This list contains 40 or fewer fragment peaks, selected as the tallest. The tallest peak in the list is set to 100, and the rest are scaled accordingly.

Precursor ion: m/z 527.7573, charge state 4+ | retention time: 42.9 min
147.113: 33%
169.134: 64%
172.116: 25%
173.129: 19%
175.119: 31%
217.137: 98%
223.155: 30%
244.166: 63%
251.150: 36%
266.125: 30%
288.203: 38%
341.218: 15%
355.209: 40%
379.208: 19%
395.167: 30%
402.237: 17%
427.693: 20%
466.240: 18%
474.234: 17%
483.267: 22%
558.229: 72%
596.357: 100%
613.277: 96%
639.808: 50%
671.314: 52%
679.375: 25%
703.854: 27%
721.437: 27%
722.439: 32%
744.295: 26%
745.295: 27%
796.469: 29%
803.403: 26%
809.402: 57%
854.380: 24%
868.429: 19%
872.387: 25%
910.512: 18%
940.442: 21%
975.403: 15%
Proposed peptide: MLEEAQKSWDRESTEIR, 0.90
Formula: C88H142N26O32S
Explained intensity: 19%
Protein match: Lymphocyte-specific helicase (Hells, Q60848)
Protein positions: 32-48
Organism: Mus musculus
Order not fixed by the main ion series: M1-E4, A5-Q6, S8-E15
Fragment matches:
217.137: a2
639.808: y10^2+
288.203: y2
175.119: y1
703.854: y11^2+
803.403: y13^2+
Probable co-eluting peptide: HQEYLNSILQHAK, 3+, precursor 527.61. Ions: y1 147.113, b2 266.125, y3 355.209, b3 395.167, y4 483.267, b4 558.229, b5 671.314, y7 796.469, b7 872.387, y8 910.512

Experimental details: Organism of origin: Mus musculus. The sample: material: nuclear extract; extract: GFP-trap immunoprecipitate. Proteins were proteolysed with trypsin. Spectra from Q Exactive HF-X, fragmentation method HCD.